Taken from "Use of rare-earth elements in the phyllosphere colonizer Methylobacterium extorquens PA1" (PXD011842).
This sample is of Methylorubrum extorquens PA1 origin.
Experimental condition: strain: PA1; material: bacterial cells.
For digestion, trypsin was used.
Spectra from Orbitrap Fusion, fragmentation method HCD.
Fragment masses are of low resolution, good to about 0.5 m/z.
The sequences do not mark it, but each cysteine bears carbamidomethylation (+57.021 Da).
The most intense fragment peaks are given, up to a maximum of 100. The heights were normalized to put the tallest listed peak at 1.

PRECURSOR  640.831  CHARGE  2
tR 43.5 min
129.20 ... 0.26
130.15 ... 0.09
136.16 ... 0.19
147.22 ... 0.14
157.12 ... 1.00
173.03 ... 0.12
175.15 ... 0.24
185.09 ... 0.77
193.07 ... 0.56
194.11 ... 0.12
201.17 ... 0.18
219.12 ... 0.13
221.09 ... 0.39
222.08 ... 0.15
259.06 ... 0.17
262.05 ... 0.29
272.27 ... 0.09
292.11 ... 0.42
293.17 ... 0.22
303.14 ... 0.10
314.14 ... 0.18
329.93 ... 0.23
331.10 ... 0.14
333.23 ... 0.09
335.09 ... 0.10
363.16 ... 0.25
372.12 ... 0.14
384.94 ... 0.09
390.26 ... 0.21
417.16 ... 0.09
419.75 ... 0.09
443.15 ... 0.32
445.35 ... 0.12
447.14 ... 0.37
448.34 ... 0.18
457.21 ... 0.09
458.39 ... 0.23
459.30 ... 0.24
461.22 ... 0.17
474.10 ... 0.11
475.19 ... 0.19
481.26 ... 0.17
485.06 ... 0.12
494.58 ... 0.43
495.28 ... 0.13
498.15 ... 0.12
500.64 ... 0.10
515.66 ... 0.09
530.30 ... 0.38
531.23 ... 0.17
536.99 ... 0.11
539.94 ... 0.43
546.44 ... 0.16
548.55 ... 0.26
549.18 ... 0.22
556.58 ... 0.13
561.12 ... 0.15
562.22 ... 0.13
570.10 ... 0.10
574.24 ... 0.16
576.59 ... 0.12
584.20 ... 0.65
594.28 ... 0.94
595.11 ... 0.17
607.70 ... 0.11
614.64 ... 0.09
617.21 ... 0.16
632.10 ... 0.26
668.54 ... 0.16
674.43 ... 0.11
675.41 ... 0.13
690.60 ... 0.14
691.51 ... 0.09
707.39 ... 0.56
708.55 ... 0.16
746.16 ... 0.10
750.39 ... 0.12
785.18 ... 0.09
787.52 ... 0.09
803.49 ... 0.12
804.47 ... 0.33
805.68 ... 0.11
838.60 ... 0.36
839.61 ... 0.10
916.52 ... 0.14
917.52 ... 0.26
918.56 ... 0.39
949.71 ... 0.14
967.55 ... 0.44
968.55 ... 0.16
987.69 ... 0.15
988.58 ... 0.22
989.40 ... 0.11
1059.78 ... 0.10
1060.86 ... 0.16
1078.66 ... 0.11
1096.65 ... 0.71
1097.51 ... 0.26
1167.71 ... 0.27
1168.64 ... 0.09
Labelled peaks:
ion	m/z
y1	147.22
y2	262.05
y3	390.26
y4	447.14
y5	594.28
y6	707.39
y7	838.60
y8	967.55
y9	1096.65
y10	1167.71
y10^2	584.20
b2	185.09
b3	314.14
b4	443.15
b5	574.24
a2	157.12
prec-H2O^2	632.10
y5 13C	595.11
y6 13C	708.55
y7 13C	839.61
y8 13C	968.55
y9 13C	1097.51
y10 13C	1168.64
Suggested sequence: IAEEMIFGKDK, probability 0.99
Modified residues: none; Elemental formula: C57H93N13O18S; Calculated monoisotopic mass: 1279.6482 Da; Share of listed intensity explained: 39%; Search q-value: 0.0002; Neutral mass: 1279.647 Da